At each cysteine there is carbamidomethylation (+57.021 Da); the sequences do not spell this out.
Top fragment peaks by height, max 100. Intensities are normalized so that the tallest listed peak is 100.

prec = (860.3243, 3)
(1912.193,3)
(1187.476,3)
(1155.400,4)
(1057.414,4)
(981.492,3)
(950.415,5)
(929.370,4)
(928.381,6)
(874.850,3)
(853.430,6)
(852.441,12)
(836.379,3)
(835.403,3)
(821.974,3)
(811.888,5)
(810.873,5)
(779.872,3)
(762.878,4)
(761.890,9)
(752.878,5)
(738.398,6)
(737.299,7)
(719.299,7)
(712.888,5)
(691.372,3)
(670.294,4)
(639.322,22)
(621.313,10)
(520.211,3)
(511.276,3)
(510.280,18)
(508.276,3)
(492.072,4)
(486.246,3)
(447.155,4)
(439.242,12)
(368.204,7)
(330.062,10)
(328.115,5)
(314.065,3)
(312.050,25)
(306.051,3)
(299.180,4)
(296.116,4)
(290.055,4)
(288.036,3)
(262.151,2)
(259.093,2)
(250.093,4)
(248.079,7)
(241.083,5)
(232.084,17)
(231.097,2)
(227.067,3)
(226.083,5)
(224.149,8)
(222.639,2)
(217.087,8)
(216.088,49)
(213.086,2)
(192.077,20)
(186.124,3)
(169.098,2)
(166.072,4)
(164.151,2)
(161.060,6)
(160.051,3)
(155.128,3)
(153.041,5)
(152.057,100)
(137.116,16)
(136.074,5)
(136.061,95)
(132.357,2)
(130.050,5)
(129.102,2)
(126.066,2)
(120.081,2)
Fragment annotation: y1 at 155.128 | y3 at 299.180 | y7 at 737.299 | y8 at 836.379 | y9 at 950.415 | b2 at 224.149 | b4 at 486.246 | b9 at 1155.400 | b18 2+ at 1057.414 | y1-H2O at 137.116 | y4-H3PO4 at 368.204 | y5-H3PO4 at 439.242 | y6-H3PO4 at 510.280 | y6-NH3 2+ at 296.116 | y7-H3PO4 at 639.322 | y7-H2O at 719.299 | y8-H3PO4 at 738.398 | y9-H3PO4 at 852.441 | y10-H3PO4 at 981.492 | b6-H3PO4 at 670.294 | b8-H3PO4 at 928.381 | immonium F at 120.081 | y6-H3PO4 13C at 511.276 | y9-H3PO4 13C at 853.430 | b8-H3PO4 13C at 929.370
Best hit: SK[Label:13C(6)15N(2)]FDS[Phospho]DEEEEDTENVEAAS[Phospho]SGK[Label:13C(6)15N(2)] (good); else SK[Label:13C(6)15N(2)]FDS[Phospho]DEEEEDTENVEAASS[Phospho]GK[Label:13C(6)15N(2)] (speculative)
Modified residues: a heavy SILAC label on K2, phosphorylation on S5, phosphorylation on S19 and a heavy SILAC label on K22; Intensity explained: 26%; Bonds covered: 9 of 21; Species: Homo sapiens

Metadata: The sample was sourced from Homo sapiens. Measurements were performed with Orbitrap Fusion as the instrument.